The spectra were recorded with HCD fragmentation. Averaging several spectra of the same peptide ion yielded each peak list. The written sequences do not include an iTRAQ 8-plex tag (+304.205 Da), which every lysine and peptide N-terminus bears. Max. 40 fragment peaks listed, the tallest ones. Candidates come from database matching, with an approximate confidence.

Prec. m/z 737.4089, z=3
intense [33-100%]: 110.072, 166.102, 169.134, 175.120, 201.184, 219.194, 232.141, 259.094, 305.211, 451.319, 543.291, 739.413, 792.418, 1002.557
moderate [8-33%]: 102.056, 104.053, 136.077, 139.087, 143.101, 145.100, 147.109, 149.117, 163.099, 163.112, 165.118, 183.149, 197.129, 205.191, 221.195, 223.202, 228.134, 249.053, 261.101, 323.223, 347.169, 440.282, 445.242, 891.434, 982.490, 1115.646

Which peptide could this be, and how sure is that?
PQFDPILLNEPVPVN[+0.9840]GR - almost certain, 99%

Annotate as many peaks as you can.
imm(E) at 102.056, y1 at 175.120, y2 at 232.141, tag ion at 305.211, y3 at 347.169, y5 at 543.291, y7 at 739.413, b4 at 792.418, b6 at 1002.557, b7 at 1115.646

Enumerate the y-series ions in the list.
y1, y2, y3, y5 and y7.

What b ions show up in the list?
b4, b6 and b7.

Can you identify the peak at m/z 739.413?
The ion observed at m/z 739.413 is y7. It represents the last 7 residues (PVPVNGR), charge 1+.